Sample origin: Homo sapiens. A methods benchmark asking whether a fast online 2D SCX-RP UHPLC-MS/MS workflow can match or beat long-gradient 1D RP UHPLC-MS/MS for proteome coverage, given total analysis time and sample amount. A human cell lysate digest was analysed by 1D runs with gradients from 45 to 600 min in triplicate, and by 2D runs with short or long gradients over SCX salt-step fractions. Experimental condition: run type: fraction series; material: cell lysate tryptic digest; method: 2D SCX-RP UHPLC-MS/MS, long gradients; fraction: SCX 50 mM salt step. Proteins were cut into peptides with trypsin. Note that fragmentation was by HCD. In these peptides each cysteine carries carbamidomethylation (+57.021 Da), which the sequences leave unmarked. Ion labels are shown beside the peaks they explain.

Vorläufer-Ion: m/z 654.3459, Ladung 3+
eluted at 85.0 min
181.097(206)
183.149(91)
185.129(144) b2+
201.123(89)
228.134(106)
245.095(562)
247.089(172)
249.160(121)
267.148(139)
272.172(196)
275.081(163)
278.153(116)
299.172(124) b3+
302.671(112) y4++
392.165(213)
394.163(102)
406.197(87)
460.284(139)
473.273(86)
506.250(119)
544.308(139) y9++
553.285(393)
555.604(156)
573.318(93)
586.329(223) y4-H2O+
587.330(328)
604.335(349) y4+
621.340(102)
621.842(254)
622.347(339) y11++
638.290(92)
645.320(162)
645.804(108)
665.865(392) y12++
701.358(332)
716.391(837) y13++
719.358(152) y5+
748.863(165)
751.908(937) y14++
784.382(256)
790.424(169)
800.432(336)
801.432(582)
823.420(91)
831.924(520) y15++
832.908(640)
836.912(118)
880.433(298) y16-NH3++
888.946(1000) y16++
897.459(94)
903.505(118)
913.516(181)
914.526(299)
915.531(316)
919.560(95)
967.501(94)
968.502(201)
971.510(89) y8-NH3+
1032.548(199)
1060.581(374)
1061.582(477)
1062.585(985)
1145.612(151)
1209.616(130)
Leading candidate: AINCATSGVVGLVN[Deamidated]CLRR, 99%
Mods: deamidation on N14
Molecular formula: C80H141N27O26S2
Calculated monoisotopic mass: 1959.9983 Da
Mass error: +9.0 ppm
Share of listed intensity explained: 34%
Source protein: Fatty acid synthase (FASN, P49327)
Observed mass: 1960.016 Da